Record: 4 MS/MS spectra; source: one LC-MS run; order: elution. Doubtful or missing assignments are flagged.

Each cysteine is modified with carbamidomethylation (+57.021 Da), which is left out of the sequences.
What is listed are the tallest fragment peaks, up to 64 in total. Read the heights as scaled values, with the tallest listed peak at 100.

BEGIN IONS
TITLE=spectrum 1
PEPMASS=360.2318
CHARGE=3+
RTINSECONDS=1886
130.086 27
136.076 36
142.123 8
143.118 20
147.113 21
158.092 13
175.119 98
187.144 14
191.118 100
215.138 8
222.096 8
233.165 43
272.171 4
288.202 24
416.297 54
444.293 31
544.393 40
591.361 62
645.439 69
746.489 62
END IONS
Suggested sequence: AFLTTKKLR picked at isotope +1
ID confidence: 99%
Annotated peaks: y1-NH3 at 158.092, y1 at 175.119, internal LT-CO at 187.144, a2 at 191.118, internal LT at 215.138, y2 at 288.202, y3 at 416.297, y4 at 544.393, y5 at 645.439, y6 at 746.489

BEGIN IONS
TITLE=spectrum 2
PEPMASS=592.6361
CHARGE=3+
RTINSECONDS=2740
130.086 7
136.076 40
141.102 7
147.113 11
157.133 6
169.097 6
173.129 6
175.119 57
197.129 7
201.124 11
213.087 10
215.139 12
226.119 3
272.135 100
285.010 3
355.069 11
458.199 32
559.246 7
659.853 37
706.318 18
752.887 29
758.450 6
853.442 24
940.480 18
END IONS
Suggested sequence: RN[Deamidated]AN[Deamidated]TFISPQQRWR
ID confidence: 90%
Annotated peaks: internal IS-CO at 173.129, y1 at 175.119, internal IS at 201.124, internal PQ at 226.119, b2 at 272.135, b4 at 458.199, b5 at 559.246, y10(2+) at 659.853, b6 at 706.318, y12(2+) at 752.887, y6-NH3 at 853.442, y7-NH3 at 940.480

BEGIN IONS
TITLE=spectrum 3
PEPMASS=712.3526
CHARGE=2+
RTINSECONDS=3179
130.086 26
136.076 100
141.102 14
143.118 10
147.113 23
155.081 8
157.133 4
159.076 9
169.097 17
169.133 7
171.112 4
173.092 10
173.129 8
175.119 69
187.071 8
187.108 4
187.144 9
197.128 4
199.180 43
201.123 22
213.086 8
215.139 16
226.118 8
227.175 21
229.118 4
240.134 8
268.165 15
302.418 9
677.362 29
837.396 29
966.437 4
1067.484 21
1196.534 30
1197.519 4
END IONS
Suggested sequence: ILEENM[Oxidation]KLECK picked at isotope +1
ID confidence: 60%
Annotated peaks: y1-NH3 at 130.086, y1 at 147.113, a2 at 199.180, b2 at 227.175, y5 at 677.362, y8 at 1067.484, y9 at 1196.534

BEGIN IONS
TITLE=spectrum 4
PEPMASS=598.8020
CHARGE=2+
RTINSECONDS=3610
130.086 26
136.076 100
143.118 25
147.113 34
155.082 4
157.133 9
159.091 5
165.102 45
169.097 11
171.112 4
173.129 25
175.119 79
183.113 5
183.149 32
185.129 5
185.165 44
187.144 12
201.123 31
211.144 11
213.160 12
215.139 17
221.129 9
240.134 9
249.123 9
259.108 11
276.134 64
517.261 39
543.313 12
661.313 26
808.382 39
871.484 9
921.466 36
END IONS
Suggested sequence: FQLFGSPSGQ[Deamidated]K
ID confidence: 95%
Annotated peaks: y1-NH3 at 130.086, y1 at 147.113, b2-NH3 at 259.108, b2 at 276.134, y5 at 517.261, y7 at 661.313, y8 at 808.382, y9 at 921.466

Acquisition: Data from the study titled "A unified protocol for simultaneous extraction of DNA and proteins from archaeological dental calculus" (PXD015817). Species: Homo sapiens. The study tests a unified protocol that extracts DNA and proteins together from archaeological dental calculus, against standard DNA-only and protein-only (FASP) protocols. Calculus from several individuals of differing age and preservation was extracted with both protein protocols at two starting weights (2 mg and 10 mg) and analysed by LC-MS/MS. Experimental condition: material: archaeological dental calculus. Digestion enzyme: trypsin. Data were collected on Q Exactive.